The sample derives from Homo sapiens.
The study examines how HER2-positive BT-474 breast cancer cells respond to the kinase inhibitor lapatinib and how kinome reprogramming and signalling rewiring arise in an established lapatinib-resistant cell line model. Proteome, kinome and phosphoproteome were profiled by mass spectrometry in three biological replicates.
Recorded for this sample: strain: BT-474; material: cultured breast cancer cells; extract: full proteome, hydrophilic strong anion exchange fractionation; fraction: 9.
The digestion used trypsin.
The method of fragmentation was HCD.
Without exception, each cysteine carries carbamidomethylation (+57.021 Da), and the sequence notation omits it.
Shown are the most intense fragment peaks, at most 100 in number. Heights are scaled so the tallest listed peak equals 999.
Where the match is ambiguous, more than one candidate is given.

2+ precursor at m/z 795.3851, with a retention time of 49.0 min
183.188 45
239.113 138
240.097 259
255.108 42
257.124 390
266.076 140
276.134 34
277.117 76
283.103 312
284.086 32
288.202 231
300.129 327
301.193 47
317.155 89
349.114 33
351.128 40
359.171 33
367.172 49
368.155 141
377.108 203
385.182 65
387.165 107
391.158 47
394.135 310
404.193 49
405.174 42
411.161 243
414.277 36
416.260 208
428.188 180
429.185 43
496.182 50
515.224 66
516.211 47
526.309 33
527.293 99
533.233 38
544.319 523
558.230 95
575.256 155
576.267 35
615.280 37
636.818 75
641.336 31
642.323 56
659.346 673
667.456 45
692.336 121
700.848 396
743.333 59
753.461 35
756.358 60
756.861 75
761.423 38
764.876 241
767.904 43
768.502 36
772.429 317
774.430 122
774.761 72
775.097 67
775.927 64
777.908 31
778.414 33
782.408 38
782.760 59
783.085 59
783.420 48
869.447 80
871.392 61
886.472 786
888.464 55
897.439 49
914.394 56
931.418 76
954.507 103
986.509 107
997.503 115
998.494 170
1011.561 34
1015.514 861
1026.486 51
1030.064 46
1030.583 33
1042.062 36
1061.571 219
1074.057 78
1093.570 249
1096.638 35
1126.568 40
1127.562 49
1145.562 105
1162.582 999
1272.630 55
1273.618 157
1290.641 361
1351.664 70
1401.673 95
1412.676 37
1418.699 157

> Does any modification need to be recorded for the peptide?
Yes, modified as follows: carbamylation on the N-terminus.

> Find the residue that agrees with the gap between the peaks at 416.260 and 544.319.
Gap of 128.059 observed, consistent with residue mass 128.059 for glutamine (Q).

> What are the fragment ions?
1162.582 (y9), 1015.514 (y8), 886.472 (y7), 659.346 (y5), 544.319 (y4), 700.848 (y11-18(2+)), 257.124 (int(QQ)), 1290.641 (y10), 300.129 (b2), 772.429 (y6), 283.103 (b2-17), 411.161 (b3-17), 288.202 (y2), 416.260 (y3), 428.188 (b3), 998.494 (y8-17), 1273.618 (y10-17), 1418.699 (y11), 575.256 (b4), 997.503 (y8-18), 387.165 (int(QFE-18)), 1145.562 (y9-17), 527.293 (y4-17), 558.230 (b4-17), 1401.673 (y11-17), 869.447 (y7-17), 277.117 (int(FE)), 931.418 (b7), 636.818 (y10-18(2+)), 642.323 (y5-17), 914.394 (b7-17), 1272.630 (y10-18), 404.193 (int(QQF)), 391.158 (int(FEN)), 405.174 (int(QFE)), 533.233 (int(QQFE)), 276.134 (int(QF)), 526.309 (y4-18), 641.336 (y5-18)

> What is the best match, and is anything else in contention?
[Carbamyl]-QQQFENLDQQLR, 0.99

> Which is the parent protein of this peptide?
Sorting nexin-2 (SNX2, O60749), residues 310 to 321.

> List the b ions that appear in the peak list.
b2, b3, b4 and b7.